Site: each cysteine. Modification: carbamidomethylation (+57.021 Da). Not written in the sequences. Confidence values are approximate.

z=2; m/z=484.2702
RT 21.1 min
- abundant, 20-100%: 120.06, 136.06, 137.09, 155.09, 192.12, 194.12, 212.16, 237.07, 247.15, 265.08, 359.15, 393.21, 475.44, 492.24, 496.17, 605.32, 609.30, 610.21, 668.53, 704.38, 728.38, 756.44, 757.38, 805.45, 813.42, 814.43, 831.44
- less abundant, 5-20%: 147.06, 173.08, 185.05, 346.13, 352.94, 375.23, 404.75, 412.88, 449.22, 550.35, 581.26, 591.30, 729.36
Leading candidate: R(+10.01)EAELFGK(+8.01) - 99%
PTMs: a heavy SILAC label on R1 and a heavy SILAC label on K8 | Molecular formula: C30[13C]12H68N6[15N]6O13 | Matched intensity: 39% | Backbone bonds with an ion: 4 of 7 | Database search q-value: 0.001 | Stretches of unproven order: R1-E4
Ions assigned:
155.09 y1
212.16 y2
359.15 y3
496.17 b4
609.30 b5
756.44 b6
813.42 b7
194.12 y2-H2O
591.30 b5-H2O
475.44 precursor-H2O^2
120.06 F immonium
610.21 b5 isotope
814.43 b7 isotope

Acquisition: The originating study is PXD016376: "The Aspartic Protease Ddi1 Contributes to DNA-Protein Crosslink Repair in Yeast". The sample comes from Saccharomyces cerevisiae. Sample conditions: material: chromatin fraction. The proteins were cleaved with trypsin. Measured on Orbitrap Fusion (HCD). Low-resolution MS/MS; allow 0.5 m/z on fragment masses.